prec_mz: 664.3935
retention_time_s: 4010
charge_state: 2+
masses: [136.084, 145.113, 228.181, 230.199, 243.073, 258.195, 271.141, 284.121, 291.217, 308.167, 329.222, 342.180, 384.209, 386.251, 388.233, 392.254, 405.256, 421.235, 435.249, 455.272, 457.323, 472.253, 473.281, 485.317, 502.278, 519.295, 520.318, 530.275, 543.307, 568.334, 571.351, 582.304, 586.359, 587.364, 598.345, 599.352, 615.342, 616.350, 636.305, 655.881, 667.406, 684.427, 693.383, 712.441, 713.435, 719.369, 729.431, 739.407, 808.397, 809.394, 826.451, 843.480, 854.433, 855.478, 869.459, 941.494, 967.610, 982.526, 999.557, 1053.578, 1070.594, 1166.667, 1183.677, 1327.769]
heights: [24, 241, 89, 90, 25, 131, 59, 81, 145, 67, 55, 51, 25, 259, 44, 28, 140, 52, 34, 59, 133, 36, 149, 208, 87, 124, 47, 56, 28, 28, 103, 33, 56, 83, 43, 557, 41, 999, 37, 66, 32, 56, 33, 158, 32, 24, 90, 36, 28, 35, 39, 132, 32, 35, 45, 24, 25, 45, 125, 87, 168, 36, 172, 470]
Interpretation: (+144.10)-IAGVNIPNNK(+144.10)
Certainty: very high, 99%
Modified residues: an iTRAQ 4-plex tag on the N-terminus and an iTRAQ 4-plex tag on K10 | Molecular formula: C53[13C]6H102N16[15N]2O16 | Share of listed intensity explained: 59% | Cleavages seen: 9 of 9 | Precursor neutral mass: 1326.772 Da | Order not fixed by the main ion series: none
Peak identities: 230.199 = a1 | 258.195 = b1 | 291.217 = y1 | 329.222 = b2 | 386.251 = b3 | 388.233 = y2-NH3 | 405.256 = y2 | 457.323 = a4 | 485.317 = b4 | 502.278 = y3-NH3 | 519.295 = y3 | 599.352 = b5 | 616.350 = y4 | 655.881 = parent-NH3 2+ | 712.441 = b6 | 729.431 = y5 | 826.451 = y6-NH3 | 843.480 = y6 | 982.526 = y8-NH3 | 999.557 = y8 | 1053.578 = y9-NH3 | 1070.594 = y9

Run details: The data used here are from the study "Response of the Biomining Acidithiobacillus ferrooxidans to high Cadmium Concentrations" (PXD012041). Source organism: Acidithiobacillus ferrooxidans ATCC 53993. Experimental condition: strain: ATCC 53993; material: cells; itraq mix: control (114), adapted to 100 mM CdSO4 (115), 60 min shock in 75 mM CdSO4 (116). enzyme=trypsin. Data were collected on TripleTOF 5600.